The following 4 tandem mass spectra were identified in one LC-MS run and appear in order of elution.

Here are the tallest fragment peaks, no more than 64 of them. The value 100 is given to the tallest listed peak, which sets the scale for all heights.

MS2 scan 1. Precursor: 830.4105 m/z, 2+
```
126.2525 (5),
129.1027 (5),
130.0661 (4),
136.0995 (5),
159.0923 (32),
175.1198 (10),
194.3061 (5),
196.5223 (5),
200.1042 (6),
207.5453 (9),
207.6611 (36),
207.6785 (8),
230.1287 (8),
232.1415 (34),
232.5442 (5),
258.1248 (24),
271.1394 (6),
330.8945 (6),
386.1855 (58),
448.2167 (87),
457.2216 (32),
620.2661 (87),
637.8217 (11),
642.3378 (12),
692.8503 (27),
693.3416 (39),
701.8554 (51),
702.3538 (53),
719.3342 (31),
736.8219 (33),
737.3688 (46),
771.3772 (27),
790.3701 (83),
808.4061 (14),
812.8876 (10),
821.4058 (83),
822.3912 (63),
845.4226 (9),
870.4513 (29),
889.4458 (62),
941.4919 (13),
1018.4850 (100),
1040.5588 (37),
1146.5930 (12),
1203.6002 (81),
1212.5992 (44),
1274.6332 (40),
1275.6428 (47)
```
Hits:
1. WAQAGKEVAVGDSEGR, probability 99%
Formula: C70H110N22O25
Error: +3.1 ppm
Cleavages seen: 13 of 15
Protein: Cytoplasmic dynein 1 intermediate chain 1 (DYNC1I1, O14576)
Protein positions: 586-601
Stretches of unproven order: G11-D12, S13-E14
Peak annotations: 159.0923 (imm. W), 175.1198 (y1+), 200.1042 (int AQ), 230.1287 (a2+), 232.1415 (y2+), 258.1248 (b2+), 271.1394 (int AQA), 386.1855 (b3+), 448.2167 (y4+), 457.2216 (b4+), 620.2661 (y6+), 637.8217 (y13++), 642.3378 (b6+), 692.8503 (y14-H2O++), 693.3416 (y14-NH3++), 701.8554 (y14++), 702.3538 (y14++ isotope), 719.3342 (y7+), 737.3688 (y15++), 771.3772 (b7+), 790.3701 (y8+), 821.4058 (precursor-H2O++), 870.4513 (b8+), 889.4458 (y9+), 941.4919 (b9+), 1018.4850 (y10+), 1040.5588 (b10+), 1146.5930 (y11+), 1203.6002 (y12+), 1212.5992 (b12+), 1274.6332 (y13+), 1275.6428 (y13+ isotope)

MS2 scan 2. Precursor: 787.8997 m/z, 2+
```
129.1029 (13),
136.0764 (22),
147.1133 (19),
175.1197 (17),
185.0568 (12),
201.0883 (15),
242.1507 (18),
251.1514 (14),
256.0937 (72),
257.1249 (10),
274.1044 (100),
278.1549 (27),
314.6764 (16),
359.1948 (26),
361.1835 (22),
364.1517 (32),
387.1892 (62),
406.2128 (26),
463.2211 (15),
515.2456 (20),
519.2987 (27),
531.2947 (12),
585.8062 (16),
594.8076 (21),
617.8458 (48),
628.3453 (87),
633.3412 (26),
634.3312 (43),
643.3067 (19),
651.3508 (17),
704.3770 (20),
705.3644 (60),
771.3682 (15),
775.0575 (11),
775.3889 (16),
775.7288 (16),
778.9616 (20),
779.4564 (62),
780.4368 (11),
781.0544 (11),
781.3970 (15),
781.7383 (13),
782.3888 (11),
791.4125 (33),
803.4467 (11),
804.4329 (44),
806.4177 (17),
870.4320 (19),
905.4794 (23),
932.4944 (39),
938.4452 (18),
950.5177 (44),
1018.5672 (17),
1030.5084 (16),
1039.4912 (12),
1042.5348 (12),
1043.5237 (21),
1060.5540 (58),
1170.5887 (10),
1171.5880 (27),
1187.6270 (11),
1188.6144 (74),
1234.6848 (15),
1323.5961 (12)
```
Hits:
1. DSAIQQQVAN(deam)LQMK, probability 98%
Formula: C65H111N19O24S
Error: +5.0 ppm
Cleavages seen: 11 of 13
Protein: Cytoplasmic dynein 1 heavy chain 1 (DYNC1H1, Q14204)
Protein positions: 1229-1242
Stretches of unproven order: D1-A3
Peak annotations: 129.1029 (y1-H2O+), 147.1133 (y1+), 185.0568 (b2-H2O+), 242.1507 (int IQ), 256.0937 (b3-H2O+), 257.1249 (int QQ), 274.1044 (b3+), 278.1549 (y2+), 359.1948 (a4+), 387.1892 (b4+), 406.2128 (y3+), 515.2456 (b5+), 519.2987 (y4+), 594.8076 (y10++), 634.3312 (y5+), 643.3067 (b6+), 651.3508 (y11++), 705.3644 (y6+), 771.3682 (b7+), 804.4329 (y7+), 870.4320 (b8+), 932.4944 (y8+), 1043.5237 (y9-NH3+), 1060.5540 (y9+), 1171.5880 (y10-NH3+), 1188.6144 (y10+)

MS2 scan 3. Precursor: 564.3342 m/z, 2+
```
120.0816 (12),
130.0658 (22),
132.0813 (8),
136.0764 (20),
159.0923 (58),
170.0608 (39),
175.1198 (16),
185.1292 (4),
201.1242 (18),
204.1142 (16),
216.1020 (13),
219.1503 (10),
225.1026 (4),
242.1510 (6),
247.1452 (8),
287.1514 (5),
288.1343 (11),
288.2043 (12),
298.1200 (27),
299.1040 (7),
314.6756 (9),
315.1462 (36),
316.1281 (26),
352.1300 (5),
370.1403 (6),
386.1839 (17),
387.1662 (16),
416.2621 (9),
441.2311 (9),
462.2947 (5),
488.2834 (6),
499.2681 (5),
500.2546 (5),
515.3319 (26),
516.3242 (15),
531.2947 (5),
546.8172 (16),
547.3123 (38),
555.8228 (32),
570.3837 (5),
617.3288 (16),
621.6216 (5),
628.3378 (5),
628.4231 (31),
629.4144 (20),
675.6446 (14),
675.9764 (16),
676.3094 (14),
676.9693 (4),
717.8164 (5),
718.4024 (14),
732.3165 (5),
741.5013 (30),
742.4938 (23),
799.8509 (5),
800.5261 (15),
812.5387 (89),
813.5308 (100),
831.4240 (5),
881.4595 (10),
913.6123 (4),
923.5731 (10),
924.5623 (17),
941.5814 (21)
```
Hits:
1. WQ(deam)ALLVQIR, probability 99%
Formula: C53H86N14O13
Error: +3.5 ppm
Cleavages seen: 8 of 8
Protein: Cytoplasmic dynein 1 heavy chain 1 (DYNC1H1, Q14204)
Protein positions: 1079-1087
Stretches of unproven order: none
Peak annotations: 159.0923 (imm. W), 175.1198 (y1+), 185.1292 (int AL), 242.1510 (int QI), 288.1343 (a2+), 288.2043 (y2+), 298.1200 (b2-H2O+), 299.1040 (b2-NH3+), 316.1281 (b2+), 370.1403 (b3-NH3+), 387.1662 (b3+), 416.2621 (y3+), 500.2546 (b4+), 515.3319 (y4+), 555.8228 (precursor-NH3++), 628.4231 (y5+), 741.5013 (y6+), 812.5387 (y7+), 924.5623 (y8-NH3+), 941.5814 (y8+)

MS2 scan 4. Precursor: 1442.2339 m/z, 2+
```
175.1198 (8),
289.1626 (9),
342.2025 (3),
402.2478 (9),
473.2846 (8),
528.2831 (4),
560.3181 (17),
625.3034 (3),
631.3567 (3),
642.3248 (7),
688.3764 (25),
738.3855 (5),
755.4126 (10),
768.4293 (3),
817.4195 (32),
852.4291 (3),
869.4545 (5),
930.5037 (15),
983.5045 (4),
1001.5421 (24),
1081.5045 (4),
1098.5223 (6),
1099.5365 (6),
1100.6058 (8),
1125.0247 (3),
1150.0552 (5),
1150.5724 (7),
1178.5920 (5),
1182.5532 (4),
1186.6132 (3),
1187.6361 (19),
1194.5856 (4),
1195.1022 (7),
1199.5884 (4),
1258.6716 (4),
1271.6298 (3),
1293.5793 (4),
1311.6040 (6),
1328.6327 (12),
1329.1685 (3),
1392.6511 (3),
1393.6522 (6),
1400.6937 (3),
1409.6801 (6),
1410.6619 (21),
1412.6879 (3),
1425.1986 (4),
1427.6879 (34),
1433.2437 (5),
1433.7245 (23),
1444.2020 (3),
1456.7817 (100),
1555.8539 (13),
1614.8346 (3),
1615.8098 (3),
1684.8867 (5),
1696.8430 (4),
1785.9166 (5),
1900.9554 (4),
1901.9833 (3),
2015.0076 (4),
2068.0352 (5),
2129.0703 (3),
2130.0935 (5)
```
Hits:
1. LDLWNLNNDTEVPTASVAIEGASALNR, probability 99%
Formula: C124H199N35O44
Error: +4.2 ppm
Cleavages seen: 23 of 26
Protein: Cytoplasmic dynein 1 intermediate chain 1 (DYNC1I1, O14576)
Protein positions: 557-583
Stretches of unproven order: L1-L3, P13-T14
Peak annotations: 175.1198 (y1+), 289.1626 (y2+), 342.2025 (b3+), 402.2478 (y3+), 473.2846 (y4+), 528.2831 (b4+), 560.3181 (y5+), 625.3034 (b5-NH3+), 631.3567 (y6+), 642.3248 (b5+), 688.3764 (y7+), 738.3855 (b6-NH3+), 755.4126 (b6+), 817.4195 (y8+), 852.4291 (b7-NH3+), 869.4545 (b7+), 930.5037 (y9+), 983.5045 (b8+), 1001.5421 (y10+), 1081.5045 (b9-NH3+), 1098.5223 (b9+), 1100.6058 (y11+), 1178.5920 (y23++), 1182.5532 (b10-NH3+), 1187.6361 (y12+), 1199.5884 (b10+), 1258.6716 (y13+), 1271.6298 (y24++), 1311.6040 (b11-NH3+), 1328.6327 (b11+), 1409.6801 (b12-H2O+), 1410.6619 (b12-NH3+), 1427.6879 (b12+), 1433.2437 (precursor-H2O++), 1433.7245 (precursor-NH3++), 1456.7817 (y15+), 1555.8539 (y16+), 1684.8867 (y17+), 1696.8430 (b15+), 1785.9166 (y18+), 1900.9554 (y19+), 2015.0076 (y20+), 2129.0703 (y21+)

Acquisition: Sample: Homo sapiens. Protease used: trypsin. Ion dissociation was performed by HCD.